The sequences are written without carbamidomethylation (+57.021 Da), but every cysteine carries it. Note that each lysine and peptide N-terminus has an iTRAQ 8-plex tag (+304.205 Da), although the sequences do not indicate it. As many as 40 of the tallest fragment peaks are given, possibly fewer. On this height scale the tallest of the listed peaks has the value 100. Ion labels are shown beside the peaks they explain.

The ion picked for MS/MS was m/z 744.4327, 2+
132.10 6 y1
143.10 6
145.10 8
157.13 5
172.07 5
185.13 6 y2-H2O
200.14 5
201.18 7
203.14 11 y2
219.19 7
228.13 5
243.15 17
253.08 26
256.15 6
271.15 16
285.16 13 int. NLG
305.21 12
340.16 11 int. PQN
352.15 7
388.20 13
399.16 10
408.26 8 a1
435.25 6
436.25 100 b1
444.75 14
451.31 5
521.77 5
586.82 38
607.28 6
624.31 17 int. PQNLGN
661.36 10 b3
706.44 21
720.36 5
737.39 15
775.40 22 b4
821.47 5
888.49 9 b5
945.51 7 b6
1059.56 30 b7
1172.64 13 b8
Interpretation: MPQNLGNLIAL (prob. 0.99)
Mods: only the fixed ones; Theoretical neutral mass: 1486.8484 Da; Precursor mass error: +1.6 ppm; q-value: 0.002; Protein match: Uncharacterized protein (C7M84_022289, A0A3R7MS62); Residues: 40-50; Organism: Penaeus vannamei; Neutral mass: 1486.851 Da; Peptide ends: one end was not made by the enzyme

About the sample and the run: The sample under study is from Penaeus vannamei. Sample conditions: material: hepatopancreas; treatment: white spot syndrome virus infection; time: 12 h post infection. Digestion of the proteins employed trypsin. The peptides were measured on Q Exactive HF.